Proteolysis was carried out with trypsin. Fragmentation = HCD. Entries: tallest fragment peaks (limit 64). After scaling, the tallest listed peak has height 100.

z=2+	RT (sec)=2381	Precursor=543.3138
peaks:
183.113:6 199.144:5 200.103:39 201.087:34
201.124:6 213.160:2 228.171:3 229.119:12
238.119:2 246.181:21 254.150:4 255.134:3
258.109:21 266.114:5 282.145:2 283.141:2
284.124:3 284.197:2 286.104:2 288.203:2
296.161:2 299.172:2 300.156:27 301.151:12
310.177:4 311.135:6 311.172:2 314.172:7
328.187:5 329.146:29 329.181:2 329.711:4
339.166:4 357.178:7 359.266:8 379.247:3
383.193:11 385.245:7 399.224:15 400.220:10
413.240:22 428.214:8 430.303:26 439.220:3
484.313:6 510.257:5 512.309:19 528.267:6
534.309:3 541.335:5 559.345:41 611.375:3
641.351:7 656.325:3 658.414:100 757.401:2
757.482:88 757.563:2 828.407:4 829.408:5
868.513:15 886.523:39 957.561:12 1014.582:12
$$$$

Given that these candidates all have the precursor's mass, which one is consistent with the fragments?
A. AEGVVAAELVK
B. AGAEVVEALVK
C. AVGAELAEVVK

B - AGAEVVEALVK. How many b and y ions match? 7 for A, 15 for B and 6 for C.

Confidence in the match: 0.99
Annotated peaks: 246.181 is y(2); 359.266 is y(3); 430.303 is y(4); 559.345 is y(5); 658.414 is y(6); 329.711 is y(6)++; 757.482 is y(7); 379.247 is y(7)++; 886.523 is y(8); 957.561 is y(9); 1014.582 is y(10); 200.103 is b(3); 329.146 is b(4); 428.214 is b(5); 656.325 is b(7); 228.171 is y(2)-H2O; 541.335 is y(5)-H2O; 868.513 is y(8)-H2O; 311.135 is b(4)-H2O; 301.151 is a(4); 400.220 is a(5); 534.309 is precursor-H2O++; 199.144 is VV internal; 201.087 is AE internal; 201.124 is EV-CO internal; 213.160 is LV internal; 229.119 is EV internal; 258.109 is GAE internal; 282.145 is AEV-H2O internal; 284.197 is ALV internal; 296.161 is EAL-H2O internal; 300.156 is AEV internal; 310.177 is EVV-H2O internal; 314.172 is EAL internal; 328.187 is EVV internal; 357.178 is GAEV internal; 399.224 is AEVV internal; 413.240 is VEAL internal